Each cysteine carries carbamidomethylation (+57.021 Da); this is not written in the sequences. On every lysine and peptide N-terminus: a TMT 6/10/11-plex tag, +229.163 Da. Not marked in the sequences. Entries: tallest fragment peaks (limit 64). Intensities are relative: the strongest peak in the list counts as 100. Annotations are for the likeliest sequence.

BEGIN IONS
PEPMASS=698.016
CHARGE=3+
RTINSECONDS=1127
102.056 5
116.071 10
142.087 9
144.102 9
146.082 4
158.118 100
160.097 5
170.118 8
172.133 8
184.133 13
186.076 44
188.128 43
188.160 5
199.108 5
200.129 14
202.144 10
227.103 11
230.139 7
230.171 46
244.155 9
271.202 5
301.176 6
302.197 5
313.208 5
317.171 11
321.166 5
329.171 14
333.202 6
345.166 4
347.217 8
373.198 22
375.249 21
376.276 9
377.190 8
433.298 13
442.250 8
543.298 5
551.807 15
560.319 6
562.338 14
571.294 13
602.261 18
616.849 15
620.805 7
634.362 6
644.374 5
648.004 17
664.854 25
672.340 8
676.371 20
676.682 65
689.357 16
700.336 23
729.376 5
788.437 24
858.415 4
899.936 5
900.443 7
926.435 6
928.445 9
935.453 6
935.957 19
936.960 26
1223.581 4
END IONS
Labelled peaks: 376.276: y1; 433.298: y2; 562.338: y3; 788.437: y5; 551.807: y8^2; 664.854: y10^2; 729.376: y11^2; 858.415: y13^2; 543.298: y8-17^2; 442.250: b2-64; 571.294: b3-64; 700.336: b4-64; 926.435: b6-64; 676.682: precursor-64^3; 102.056: imm. E; 230.171: whole tag
Match: M[Oxidation]EEEPESARPEEGK (prob. 90%)
Mods: oxidation on M1; Matched intensity: 31%; Bonds covered: 8 of 13; Source protein: SH3 and cysteine-rich domain-containing protein 3 (Stac3, Q8BZ71); Position in protein: 202-215; Precursor neutral mass: 2091.026 Da; Peptide ends: one end was not made by the enzyme; Order not shown by the fragments: P5-E6, S7-R9, P10-E11

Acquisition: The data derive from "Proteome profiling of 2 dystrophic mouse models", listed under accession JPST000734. The sample analysed here came from Mus musculus. Conditions of this sample: strain: C57BL/6 background; material: tibialis anterior muscle; health: mixed: healthy and Duchenne muscular dystrophy models; time: 80 weeks of age; multiplexed genotypes: wild type, mdx, mdx52 (3 mice each); fraction: IEF fraction 30. Digestion protease: trypsin. MS instrument: Q Exactive | fragmentation: HCD.